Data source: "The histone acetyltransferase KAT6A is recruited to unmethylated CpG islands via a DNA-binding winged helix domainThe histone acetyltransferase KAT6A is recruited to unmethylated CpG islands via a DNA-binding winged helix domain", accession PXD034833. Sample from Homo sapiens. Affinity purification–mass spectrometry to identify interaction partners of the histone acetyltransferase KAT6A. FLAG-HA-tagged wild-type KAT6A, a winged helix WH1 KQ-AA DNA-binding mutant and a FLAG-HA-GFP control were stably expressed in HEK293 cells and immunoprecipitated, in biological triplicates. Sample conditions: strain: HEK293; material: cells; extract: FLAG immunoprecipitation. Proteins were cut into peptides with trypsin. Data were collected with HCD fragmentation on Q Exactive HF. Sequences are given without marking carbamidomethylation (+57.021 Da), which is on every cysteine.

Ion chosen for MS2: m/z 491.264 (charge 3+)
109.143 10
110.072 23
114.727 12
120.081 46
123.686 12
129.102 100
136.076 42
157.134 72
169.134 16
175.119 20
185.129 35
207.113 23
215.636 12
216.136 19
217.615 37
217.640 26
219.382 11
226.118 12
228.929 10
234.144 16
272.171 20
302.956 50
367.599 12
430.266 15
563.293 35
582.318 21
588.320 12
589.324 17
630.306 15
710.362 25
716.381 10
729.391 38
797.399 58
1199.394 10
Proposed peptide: KSDVEAIFSKYGK
ID confidence: 80%
Next best: none
Precursor neutral mass: 1470.770 Da
Fragment matches:
* 582.32 = y5
* 729.39 = y6
* 216.14 = b2
* 630.31 = b6
* 129.10 = y1-18
* 120.08 = Imm-F
* 136.08 = Imm-Y